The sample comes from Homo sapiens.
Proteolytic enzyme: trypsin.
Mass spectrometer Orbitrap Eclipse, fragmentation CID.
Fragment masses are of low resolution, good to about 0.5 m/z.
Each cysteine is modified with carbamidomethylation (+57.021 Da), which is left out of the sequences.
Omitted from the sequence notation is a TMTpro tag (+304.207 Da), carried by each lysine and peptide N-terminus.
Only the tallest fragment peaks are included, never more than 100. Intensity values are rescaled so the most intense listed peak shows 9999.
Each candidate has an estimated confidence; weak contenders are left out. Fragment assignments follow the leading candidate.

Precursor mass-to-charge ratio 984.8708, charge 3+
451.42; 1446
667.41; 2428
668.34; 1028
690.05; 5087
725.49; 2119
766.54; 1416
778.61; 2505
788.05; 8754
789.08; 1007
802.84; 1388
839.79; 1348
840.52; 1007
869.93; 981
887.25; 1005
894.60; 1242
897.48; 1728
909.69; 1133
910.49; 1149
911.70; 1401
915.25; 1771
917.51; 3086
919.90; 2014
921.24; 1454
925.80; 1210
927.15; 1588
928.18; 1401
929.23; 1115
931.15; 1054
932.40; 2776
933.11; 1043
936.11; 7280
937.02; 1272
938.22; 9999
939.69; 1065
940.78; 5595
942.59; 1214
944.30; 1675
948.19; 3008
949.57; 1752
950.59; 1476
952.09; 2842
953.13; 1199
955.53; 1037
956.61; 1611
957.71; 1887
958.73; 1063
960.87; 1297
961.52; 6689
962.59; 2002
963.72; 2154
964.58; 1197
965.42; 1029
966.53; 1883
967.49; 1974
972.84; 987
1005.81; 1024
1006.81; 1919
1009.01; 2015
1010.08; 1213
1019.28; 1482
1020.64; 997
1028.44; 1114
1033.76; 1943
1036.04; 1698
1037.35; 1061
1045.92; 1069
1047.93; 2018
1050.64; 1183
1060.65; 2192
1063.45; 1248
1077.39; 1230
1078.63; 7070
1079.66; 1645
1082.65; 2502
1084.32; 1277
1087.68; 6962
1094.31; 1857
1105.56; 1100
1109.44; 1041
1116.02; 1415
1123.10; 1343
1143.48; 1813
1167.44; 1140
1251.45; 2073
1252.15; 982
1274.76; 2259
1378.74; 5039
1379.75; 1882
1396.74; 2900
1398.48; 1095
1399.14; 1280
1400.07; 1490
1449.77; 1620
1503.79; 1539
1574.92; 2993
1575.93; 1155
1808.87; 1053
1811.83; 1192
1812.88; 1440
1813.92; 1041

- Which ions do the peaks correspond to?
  [(451.42, "y1"), (667.41, "y3"), (668.34, "y3 iso1"), (690.05, "y10(2+)"), (725.49, "y11(2+)"), (766.54, "y4"), (788.05, "b13(2+)"), (897.48, "y5"), (927.15, "b16-H2O(2+)"), (936.11, "b16(2+)"), (938.22, "y15(2+)"), (1050.64, "a8"), (1060.65, "b8-H2O"), (1078.63, "b8"), (1079.66, "b8 iso1"), (1082.65, "y7"), (1094.31, "b19(2+)"), (1274.76, "b10"), (1378.74, "y10"), (1379.75, "y10 iso1"), (1449.77, "y11"), (1503.79, "b12"), (1574.92, "b13"), (1575.93, "b13 iso1")]

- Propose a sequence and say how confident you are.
  TVTSGSIQPVTQAPQAGQMVDTK
Assignment confidence: 99%

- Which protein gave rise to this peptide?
  Rab11 family-interacting protein 5 (RAB11FIP5, Q9BXF6), residues 561 to 583.

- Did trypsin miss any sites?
  Zero missed sites.

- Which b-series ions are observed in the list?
  b8, b10, b12, b13, b16 and b19.